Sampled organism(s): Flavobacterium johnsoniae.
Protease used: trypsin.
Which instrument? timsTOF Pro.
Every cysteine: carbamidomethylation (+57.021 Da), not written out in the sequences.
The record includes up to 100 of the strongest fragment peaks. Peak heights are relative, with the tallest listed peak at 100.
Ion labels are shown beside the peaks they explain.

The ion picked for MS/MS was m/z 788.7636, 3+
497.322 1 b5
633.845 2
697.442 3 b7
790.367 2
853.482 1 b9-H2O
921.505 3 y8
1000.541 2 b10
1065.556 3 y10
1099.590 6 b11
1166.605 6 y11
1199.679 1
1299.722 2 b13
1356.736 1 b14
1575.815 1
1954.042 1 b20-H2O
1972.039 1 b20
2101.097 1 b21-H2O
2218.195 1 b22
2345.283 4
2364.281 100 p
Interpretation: RGLGITVSSEVVTGSPDKSTFVK
Match probability: 90%
PTMs: none
Elemental formula: C103H174N28O35
Monoisotopic mass: 2363.2696 Da
Precursor error: -0.3 ppm
Matched intensity: 93%
Bonds covered: 10 of 22
Protein match: SusC-like TonB-dependent receptor (Fjoh_0403, A5FMY7)
Location: 257-279
Protein's organism: Flavobacterium johnsoniae
Neutral mass: 2363.269 Da
Residues the ladder does not order: R1-I5, T6-V7, S8-E10, P16-T20, F21-V22